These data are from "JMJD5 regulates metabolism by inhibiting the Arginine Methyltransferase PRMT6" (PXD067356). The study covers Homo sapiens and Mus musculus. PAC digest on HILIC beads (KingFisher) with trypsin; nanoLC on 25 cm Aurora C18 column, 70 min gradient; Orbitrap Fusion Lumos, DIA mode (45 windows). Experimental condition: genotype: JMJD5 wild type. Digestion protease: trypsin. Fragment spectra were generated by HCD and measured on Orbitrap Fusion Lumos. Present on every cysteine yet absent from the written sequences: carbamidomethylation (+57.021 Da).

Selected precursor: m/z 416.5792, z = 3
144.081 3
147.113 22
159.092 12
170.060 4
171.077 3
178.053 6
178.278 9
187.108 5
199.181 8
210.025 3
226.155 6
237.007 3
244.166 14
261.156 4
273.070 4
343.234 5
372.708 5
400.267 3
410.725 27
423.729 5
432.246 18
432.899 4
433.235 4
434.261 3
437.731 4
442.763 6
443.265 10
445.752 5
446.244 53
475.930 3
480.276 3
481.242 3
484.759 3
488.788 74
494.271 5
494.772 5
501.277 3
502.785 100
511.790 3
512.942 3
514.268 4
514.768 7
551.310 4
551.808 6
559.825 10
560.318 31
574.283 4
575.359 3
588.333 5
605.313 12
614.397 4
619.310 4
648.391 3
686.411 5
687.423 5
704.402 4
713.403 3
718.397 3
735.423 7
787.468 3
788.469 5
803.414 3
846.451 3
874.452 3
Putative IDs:
1. RLGSSYRALPK 50%
2. RIGSSYRALPK 50%
These differ only by I and L, which have the same mass.
Precursor neutral mass: 1246.716 Da
Marked peaks (first sequence):
502.785 b9++
446.244 b8++
410.725 b7++
147.113 y1+
244.166 y2+
226.155 y2-H2O+
494.772 b9-NH3++ M+1
494.271 b9-NH3++
437.731 b8-NH3++
551.310 b10++
874.452 b8-NH3+
501.277 b5+
803.414 b7-NH3+